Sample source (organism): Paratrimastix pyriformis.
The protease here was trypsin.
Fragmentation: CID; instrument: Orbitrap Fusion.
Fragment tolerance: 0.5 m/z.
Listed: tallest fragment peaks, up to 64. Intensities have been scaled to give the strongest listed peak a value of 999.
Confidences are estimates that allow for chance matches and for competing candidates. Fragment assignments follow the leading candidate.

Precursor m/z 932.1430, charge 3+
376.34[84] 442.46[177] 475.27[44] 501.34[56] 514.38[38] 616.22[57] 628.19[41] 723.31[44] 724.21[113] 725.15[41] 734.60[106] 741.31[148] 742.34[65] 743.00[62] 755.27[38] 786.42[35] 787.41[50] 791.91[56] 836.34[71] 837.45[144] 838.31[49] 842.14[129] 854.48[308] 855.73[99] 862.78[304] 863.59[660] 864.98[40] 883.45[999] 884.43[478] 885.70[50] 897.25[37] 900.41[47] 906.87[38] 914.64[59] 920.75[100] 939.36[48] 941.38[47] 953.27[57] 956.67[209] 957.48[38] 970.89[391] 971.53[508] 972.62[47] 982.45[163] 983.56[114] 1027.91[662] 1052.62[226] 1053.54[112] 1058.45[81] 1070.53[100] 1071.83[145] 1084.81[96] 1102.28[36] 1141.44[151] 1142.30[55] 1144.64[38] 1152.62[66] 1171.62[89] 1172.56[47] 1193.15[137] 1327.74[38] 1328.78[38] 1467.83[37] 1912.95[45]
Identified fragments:
ion	m/z
y5	501.34
y6 +D	616.22
y8 +GL	786.42
y9 +P	883.45
y9^2	442.46
y10 +V	982.45
y14	1467.83
y14^2	734.60
y16^2 +PC[Carbamidomethyl]	862.78
y18^2 +SE	970.89
y19^2 +L	1027.91
y21^2 +NL	1141.44
b5	514.38
b6 +N	628.19
b7 +L	741.31
b8 +L	854.48
b9 +S	941.38
b10 +E	1070.53
b12 +PC[Carbamidomethyl]	1327.74
b16^2	906.87
b17^2 +V	956.67
b7-H2O	723.31
b8-NH3	837.45
b10-H2O	1052.62
b7 isotope	742.34
b8-NH3 isotope	838.31
y9 isotope	884.43
y10 isotope	983.56
b12 isotope	1328.78
First choice: ATELVNLLSEPC[Carbamidomethyl]PEC[Carbamidomethyl]VVPGLDLAAAR
Estimated probability: 90%
Mods: carbamidomethylation on C12 and carbamidomethylation on C15; Molecular formula: C120H200N32O40S2; Theoretical neutral mass: 2793.4041 Da; Explained intensity: 61%; Cleavages seen: 12 of 25; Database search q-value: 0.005; Protein: Acetyl-CoA synthetase (PAPYR_1269, A0ABQ8UX06); Order not shown by the fragments: A1-V5, P11-C12, P13-V16, G19-L20, L22-R26